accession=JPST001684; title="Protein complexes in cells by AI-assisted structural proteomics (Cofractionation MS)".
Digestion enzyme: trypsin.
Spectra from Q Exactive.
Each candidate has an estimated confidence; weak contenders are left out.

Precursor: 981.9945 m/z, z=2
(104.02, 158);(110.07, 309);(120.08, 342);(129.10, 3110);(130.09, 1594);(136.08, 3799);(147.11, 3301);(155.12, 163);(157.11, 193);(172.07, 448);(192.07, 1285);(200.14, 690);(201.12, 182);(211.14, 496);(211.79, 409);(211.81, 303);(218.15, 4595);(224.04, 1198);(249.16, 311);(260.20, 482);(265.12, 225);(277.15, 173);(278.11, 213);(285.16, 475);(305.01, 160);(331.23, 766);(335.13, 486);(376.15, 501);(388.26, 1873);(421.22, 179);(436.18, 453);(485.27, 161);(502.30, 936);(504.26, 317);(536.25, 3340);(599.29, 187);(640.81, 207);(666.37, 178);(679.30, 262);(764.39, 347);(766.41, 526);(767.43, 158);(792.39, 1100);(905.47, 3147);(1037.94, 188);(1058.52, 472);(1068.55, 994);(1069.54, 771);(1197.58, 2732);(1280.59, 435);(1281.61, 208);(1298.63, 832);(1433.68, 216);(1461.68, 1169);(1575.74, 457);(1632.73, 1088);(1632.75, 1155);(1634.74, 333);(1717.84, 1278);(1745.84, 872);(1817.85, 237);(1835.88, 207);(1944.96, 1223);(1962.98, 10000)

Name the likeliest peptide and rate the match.
RTYDE(me)ILYETYNGIAK
P(correct): 0.90
Also possible: nothing close

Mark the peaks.
147.11 (y1), 218.15 (y2), 331.23 (y3), 388.26 (y4), 502.30 (y5), 766.41 (y7), 1058.52 (y9), 421.22 (b3), 536.25 (b4), 679.30 (b5), 792.39 (b6), 905.47 (b7), 1197.58 (b9), 599.29 (b9++), 1298.63 (b10), 1461.68 (b11), 1575.74 (b12), 1632.75 (b13), 1745.84 (b14), 129.10 (y1-H2O), 130.09 (y1-NH3), 200.14 (y2-H2O), 201.12 (y2-NH3), 485.27 (y5-NH3), 1281.61 (b10-NH3), 640.81 (b10-H2O++), 764.39 (a6), 1717.84 (a14), 1962.98 (prec), 172.07 (int(NG)), 249.16 (int(LY-CO)), 265.12 (int(TY)), 277.15 (int(LY)), 278.11 (int(YN)), 285.16 (int(NGI)), 335.13 (int(YNG)), 436.18 (int(TYNG)), 136.08 (immonium Y)

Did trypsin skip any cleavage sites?
n = 1; after R1.